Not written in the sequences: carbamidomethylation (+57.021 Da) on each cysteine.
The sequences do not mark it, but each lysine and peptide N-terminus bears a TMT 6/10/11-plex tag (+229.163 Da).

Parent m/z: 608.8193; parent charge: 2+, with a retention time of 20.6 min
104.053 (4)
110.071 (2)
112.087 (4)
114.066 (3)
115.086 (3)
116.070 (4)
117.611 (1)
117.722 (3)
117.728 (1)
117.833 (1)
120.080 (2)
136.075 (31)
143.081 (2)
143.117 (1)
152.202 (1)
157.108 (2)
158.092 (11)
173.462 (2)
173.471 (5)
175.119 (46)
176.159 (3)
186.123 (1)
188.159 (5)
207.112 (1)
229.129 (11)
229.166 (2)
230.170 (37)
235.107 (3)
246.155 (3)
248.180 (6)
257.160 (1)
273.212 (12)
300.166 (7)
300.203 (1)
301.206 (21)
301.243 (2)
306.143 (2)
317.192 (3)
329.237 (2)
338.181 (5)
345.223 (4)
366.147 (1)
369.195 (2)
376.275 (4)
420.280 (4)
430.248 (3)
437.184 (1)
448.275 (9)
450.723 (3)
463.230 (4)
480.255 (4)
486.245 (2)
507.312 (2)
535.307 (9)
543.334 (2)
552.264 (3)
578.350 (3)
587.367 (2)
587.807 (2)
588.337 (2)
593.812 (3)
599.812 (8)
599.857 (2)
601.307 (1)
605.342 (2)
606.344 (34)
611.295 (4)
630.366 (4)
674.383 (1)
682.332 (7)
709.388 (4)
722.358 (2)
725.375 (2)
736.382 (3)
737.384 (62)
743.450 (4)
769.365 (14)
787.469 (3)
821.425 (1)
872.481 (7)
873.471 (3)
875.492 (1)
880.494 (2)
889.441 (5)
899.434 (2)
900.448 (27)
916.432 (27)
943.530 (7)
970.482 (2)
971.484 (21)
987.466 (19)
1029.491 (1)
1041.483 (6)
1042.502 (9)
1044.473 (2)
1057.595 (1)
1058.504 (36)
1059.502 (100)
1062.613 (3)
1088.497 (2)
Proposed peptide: AFSAMYAAR (very strong)
Theoretical neutral mass: 1215.6273 Da | Precursor error: -2.7 ppm | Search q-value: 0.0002 | Protein: Putative heat shock protein (CTHT_0055270, G0SBY8) | Location: 508-516 | Species: Chaetomium thermophilum | Observed mass: 1215.624 Da | Order not shown by the fragments: none
Fragment assignments:
y1: 175.119
y2: 246.155
y3: 317.192
y4: 480.255
y5: 611.295
y6: 682.332
y7: 769.365
y8: 916.432
b1: 301.206
b2: 448.275
b3: 535.307
b4: 606.344
b5: 737.384
b6: 900.448
b7: 971.484
y1-H2O: 157.108
y1-NH3: 158.092
y2-NH3: 229.129
y3-NH3: 300.166
y4-NH3: 463.230
b4-H2O: 588.337
a1: 273.212
a2: 420.280
a3: 507.312
a4: 578.350
a5: 709.388
precursor-H2O++: 599.812
internal AA-CO: 115.086
internal AA: 143.081
internal FS-CO: 207.112
internal FS: 235.107
internal FSA: 306.143
internal AMY: 366.147
internal FSAM: 437.184
Imm-M: 104.053
Imm-R-NH3: 112.087
Imm-F: 120.080
Imm-Y: 136.075
intact tag: 230.170

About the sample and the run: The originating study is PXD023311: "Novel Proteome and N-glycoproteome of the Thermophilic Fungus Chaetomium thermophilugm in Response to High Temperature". Species of origin: Thermochaetoides thermophila. Sample conditions: strain: CGMCC 3.17990; material: mycelium; medium: CCM medium; time: 3 days growth; temperature: 30, 50 and 55 °C mixed in one TMT set; fraction: 14. The digest was prepared with trypsin. Data were collected with HCD fragmentation on Q Exactive Plus.